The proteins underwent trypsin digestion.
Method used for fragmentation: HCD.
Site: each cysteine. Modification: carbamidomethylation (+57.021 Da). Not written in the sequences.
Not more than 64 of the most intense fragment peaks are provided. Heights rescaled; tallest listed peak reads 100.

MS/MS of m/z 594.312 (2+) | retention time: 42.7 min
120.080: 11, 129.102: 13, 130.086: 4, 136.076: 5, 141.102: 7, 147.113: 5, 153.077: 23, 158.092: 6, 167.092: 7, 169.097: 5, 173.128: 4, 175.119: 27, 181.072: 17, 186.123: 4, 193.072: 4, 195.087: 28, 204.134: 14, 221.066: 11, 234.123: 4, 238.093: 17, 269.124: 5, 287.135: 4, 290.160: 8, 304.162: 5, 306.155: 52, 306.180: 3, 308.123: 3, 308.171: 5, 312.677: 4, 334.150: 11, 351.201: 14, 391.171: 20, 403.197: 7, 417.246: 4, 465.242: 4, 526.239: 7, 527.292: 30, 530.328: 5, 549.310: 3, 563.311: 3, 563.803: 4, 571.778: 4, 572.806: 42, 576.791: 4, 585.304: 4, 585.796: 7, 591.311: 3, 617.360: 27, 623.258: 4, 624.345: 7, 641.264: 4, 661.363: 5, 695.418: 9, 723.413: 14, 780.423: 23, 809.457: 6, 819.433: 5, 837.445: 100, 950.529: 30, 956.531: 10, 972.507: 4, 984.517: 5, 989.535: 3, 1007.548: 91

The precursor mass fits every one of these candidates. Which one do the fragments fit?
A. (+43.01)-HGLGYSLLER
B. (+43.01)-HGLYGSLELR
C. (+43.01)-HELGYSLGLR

The answer is A, (+43.01)-HGLGYSLLER.

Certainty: 0.99
Annotation:
mz,ion
136.076,imm Y
153.077,a1
158.092,y1-NH3
175.119,y1
181.072,b1
238.093,b2
287.135,y2-NH3
304.162,y2
308.123,internal GYS
417.246,y3
530.328,y4
585.304,precursor-H2O++
585.796,precursor-NH3++
617.360,y5
780.423,y6
819.433,y7-H2O
837.445,y7
950.529,y8
989.535,y9-H2O
1007.548,y9